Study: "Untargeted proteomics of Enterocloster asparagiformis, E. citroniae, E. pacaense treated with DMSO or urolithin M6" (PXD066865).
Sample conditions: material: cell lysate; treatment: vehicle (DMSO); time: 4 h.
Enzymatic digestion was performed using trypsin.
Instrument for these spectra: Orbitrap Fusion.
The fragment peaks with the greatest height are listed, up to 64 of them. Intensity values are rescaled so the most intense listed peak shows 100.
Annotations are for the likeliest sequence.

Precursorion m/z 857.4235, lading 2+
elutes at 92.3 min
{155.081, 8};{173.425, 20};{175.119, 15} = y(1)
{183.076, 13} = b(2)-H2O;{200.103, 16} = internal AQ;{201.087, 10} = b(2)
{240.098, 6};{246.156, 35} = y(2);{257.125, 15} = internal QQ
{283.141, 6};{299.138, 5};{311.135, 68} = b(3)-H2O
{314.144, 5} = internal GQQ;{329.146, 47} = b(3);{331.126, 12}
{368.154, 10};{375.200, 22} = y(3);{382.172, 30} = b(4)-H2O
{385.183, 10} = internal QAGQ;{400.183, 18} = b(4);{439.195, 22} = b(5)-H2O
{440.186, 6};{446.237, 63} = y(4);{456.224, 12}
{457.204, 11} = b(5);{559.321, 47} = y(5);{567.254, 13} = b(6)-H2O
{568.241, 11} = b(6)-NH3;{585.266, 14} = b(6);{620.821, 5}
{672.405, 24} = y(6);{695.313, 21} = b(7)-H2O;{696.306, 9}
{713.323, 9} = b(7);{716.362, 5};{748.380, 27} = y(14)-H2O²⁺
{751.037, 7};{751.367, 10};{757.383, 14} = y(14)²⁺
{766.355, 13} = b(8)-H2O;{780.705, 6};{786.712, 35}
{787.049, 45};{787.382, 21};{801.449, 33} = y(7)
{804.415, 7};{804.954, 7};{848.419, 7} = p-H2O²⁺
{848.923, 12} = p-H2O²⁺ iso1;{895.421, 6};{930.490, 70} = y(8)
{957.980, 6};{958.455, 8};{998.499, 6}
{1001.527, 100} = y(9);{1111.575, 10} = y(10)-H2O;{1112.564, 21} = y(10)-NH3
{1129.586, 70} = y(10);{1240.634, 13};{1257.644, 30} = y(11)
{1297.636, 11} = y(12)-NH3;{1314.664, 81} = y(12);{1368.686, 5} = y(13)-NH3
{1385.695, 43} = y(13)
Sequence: EAQAGQQAEEIIAEAR
Est. probability: 99%
Modifications: none | Precursor mass error: -0.3 ppm | Matched intensity: 79% | Cleavages seen: 14 of 15 | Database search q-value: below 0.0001 | Protein: Uncharacterized protein (CLOSTASPAR_06225, C0DAC2) | Position in protein: 22-37 | Protein's organism: [Clostridium] asparagiforme